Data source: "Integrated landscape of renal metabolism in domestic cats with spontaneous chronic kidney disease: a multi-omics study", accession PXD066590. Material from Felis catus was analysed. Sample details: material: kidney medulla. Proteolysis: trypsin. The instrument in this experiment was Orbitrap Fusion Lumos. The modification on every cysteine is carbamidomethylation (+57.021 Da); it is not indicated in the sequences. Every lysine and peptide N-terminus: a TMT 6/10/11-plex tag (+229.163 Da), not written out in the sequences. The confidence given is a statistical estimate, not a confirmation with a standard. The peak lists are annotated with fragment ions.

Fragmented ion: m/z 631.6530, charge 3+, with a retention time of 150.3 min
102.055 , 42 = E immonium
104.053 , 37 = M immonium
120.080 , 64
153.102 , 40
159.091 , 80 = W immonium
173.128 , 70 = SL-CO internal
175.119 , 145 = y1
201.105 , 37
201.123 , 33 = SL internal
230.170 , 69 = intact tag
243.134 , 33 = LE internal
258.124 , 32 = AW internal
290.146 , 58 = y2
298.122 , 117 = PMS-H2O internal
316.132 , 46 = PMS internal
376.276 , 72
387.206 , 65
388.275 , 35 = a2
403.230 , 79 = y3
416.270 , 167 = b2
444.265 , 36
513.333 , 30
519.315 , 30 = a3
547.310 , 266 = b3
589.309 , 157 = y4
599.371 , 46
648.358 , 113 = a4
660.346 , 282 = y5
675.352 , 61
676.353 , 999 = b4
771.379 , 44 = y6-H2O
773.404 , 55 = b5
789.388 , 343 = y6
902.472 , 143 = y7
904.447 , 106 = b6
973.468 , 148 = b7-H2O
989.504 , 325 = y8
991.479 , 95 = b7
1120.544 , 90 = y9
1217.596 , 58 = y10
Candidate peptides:
1. SVMEPMSLEAWLDR, probability 0.99
Theoretical neutral mass: 1891.9375 Da
Share of listed intensity explained: 91%
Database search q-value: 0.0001
Species: Felis catus
Precursor neutral mass: 1891.937 Da
Residues the ladder does not order: S1-V2